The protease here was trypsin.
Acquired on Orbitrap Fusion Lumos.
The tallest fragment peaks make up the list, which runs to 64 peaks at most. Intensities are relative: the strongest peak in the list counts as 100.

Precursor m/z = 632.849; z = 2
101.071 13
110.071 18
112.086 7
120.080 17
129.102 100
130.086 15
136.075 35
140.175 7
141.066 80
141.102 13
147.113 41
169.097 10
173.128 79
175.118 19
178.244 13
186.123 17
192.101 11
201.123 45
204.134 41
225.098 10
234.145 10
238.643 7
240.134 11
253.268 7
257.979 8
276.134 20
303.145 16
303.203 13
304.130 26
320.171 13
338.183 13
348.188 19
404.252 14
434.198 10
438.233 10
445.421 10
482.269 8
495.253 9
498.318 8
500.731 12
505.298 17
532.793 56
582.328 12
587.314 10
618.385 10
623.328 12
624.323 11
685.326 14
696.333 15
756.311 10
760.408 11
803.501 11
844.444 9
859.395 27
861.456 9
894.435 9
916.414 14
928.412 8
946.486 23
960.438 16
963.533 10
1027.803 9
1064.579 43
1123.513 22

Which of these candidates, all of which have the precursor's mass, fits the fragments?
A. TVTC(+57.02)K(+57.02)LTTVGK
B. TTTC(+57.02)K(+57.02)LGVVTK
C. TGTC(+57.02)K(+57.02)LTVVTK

It is A, TVTC(+57.02)K(+57.02)LTTVGK. Looking at matched b and y ions, we get 15 for A, 2 for B and 2 for C.

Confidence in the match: 0.90
Fragment assignments: 129.102 = y1-18, 130.086 = y1-17, 147.113 = y1, 173.128 = a2, 186.123 = y2-18, 201.123 = b2, 204.134 = y2, 303.203 = y3, 404.252 = y4, 482.269 = y8(2+), 505.298 = y5, 532.793 = y9(2+), 582.328 = y10(2+), 618.385 = y6, 760.408 = b6, 803.501 = y7, 861.456 = b7, 963.533 = y8, 1064.579 = y9